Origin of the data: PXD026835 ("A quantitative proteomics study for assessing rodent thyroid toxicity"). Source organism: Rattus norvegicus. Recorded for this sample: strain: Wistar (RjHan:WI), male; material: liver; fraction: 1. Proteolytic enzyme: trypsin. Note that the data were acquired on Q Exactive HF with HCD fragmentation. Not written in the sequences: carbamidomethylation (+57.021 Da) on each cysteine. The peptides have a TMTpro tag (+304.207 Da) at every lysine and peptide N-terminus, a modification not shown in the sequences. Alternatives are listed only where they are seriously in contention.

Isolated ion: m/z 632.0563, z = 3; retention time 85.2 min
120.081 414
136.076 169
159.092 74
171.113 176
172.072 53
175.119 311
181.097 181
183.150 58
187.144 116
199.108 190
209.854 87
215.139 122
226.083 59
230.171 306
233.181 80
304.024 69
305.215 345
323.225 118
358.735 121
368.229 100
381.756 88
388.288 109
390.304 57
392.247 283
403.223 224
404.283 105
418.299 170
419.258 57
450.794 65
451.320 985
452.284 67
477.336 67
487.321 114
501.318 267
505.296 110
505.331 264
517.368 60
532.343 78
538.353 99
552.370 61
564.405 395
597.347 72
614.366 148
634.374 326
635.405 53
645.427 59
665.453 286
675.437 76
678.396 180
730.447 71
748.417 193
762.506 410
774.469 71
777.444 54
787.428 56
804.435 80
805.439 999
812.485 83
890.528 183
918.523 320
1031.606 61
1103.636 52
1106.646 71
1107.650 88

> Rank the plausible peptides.
1. SIENGLLTPTLK [99%]

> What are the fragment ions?
b5 805.439
y1 451.320
y4 762.506
y2 564.405
cleaved tag 305.215
b3 634.374
b6 918.523
y3 665.453
b1 392.247
b2 505.331
b4 748.417
int(TP) 199.108
a6 890.528
int(TP-H2O) 181.097
int(GL) 171.113
int(LT) 215.139
int(LT-CO) 187.144
b2-H2O 487.321
y4²⁺ 381.756
a2 477.336
b7 1031.606
b5-H2O 787.428
a5 777.444
int(NG) 172.072